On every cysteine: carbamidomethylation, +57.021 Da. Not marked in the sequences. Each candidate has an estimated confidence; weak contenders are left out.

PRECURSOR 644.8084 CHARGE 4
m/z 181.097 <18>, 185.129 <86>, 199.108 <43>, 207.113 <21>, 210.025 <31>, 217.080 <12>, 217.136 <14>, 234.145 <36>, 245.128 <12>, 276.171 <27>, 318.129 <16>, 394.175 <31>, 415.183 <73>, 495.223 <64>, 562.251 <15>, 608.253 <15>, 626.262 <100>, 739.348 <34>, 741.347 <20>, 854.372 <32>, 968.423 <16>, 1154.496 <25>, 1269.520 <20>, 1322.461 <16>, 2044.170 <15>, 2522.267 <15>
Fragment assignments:
y2 +SK	234.145
y3 +C	394.175
y4 +T	495.223
y5 +M	626.262
y6 +L	739.348
y7 +D	854.372
y8 +N	968.423
y9 +W	1154.496
y10 +D	1269.520
b2 +LA	185.129
y5-H2O	608.253
internal PT-H2O	181.097
internal PT	199.108
internal TD	217.080
internal FK	276.171
internal TTD	318.129
internal PTTD	415.183
internal PTTDF	562.251
Best candidate: LAPTTDFKGTFKDWNDLMTCSK (90%)
Elemental formula: C114H174N28O36S2
Monoisotopic mass: 2575.2087 Da
Precursor error: -1.6 ppm
Bond coverage: 10 of 21
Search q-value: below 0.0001
From protein: Small ribosomal subunit protein mS41 (LtaPh_3306500, A0A640KQY2)
Protein positions: 67-88
Precursor neutral mass: 2575.204 Da
Order not shown by the fragments: L1-A2, P3-K12, S21-K22

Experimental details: The study covers Leishmania tarentolae and Trypanosoma cruzi cruzi. Digested with trypsin. Recorded on Q Exactive.